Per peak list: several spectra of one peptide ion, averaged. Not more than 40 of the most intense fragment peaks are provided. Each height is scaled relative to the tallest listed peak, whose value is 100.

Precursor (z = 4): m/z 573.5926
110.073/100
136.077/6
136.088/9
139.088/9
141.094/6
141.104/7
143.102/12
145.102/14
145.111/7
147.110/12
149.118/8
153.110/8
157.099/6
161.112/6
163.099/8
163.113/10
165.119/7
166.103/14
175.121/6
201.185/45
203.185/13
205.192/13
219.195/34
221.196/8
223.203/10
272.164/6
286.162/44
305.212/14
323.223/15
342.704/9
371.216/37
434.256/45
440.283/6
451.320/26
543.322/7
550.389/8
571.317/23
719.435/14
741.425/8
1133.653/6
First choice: [+304.2054]-EHLGLPNK[+304.2054]EDVK[+304.2054], probability 99%
Theoretical neutral mass: 2290.3413 Da | Cleavages seen: 7 of 11 | Stretches of unproven order: P6-D10
Ions assigned:
- y1, 451.320
- y2, 550.389
- y7^2, 719.435
- b1, 434.256
- b2, 571.317
- b2^2, 286.162
- b3^2, 342.704
- b4, 741.425
- b4^2, 371.216
- a2, 543.322
- H immonium, 110.073
- intact tag, 305.212

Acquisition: Sampled organism(s): Escherichia coli. Frag. method: HCD.